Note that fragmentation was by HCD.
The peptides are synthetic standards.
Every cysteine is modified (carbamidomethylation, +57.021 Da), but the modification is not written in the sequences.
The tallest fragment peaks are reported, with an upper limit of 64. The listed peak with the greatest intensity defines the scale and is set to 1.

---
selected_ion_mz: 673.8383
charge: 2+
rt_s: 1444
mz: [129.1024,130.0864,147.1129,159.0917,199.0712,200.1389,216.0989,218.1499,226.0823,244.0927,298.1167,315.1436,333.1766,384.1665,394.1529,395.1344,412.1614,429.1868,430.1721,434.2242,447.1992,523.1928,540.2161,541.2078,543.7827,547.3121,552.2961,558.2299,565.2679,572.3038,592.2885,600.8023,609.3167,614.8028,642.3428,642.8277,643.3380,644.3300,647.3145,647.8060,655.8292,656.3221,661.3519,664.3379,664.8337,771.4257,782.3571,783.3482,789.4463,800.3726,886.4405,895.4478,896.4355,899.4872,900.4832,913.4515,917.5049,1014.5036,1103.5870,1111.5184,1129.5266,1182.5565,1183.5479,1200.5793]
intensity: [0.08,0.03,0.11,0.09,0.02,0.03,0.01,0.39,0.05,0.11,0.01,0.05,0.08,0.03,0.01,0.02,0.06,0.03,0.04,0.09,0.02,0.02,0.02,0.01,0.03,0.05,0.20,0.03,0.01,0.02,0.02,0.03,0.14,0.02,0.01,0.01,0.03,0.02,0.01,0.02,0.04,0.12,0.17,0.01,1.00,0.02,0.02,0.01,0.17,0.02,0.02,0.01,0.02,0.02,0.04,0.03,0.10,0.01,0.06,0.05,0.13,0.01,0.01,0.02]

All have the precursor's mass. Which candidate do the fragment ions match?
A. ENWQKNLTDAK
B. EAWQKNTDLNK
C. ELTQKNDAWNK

The answer is A.

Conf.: 0.99
Fragment assignments: [(147.1129, "y1"), (218.1499, "y2"), (333.1766, "y3"), (434.2242, "y4"), (547.3121, "y5"), (661.3519, "y6"), (789.4463, "y7"), (917.5049, "y8"), (1103.5870, "y9"), (552.2961, "y9(2+)"), (609.3167, "y10(2+)"), (244.0927, "b2"), (430.1721, "b3"), (558.2299, "b4"), (800.3726, "b6"), (913.4515, "b7"), (1014.5036, "b8"), (1129.5266, "b9"), (565.2679, "b9(2+)"), (129.1024, "y1-18"), (130.0864, "y1-17"), (200.1389, "y2-18"), (643.3380, "y6-18"), (644.3300, "y6-17"), (899.4872, "y8-18"), (900.4832, "y8-17"), (543.7827, "y9-17(2+)"), (600.8023, "y10-17(2+)"), (226.0823, "b2-18"), (412.1614, "b3-18"), (540.2161, "b4-18"), (541.2078, "b4-17"), (782.3571, "b6-18"), (783.3482, "b6-17"), (895.4478, "b7-18"), (1111.5184, "b9-18"), (1182.5565, "b10-18"), (1183.5479, "b10-17"), (216.0989, "a2"), (664.8337, "precursor-18(2+)"), (315.1436, "WQ internal"), (429.1868, "NWQ internal"), (159.0917, "Imm-W")]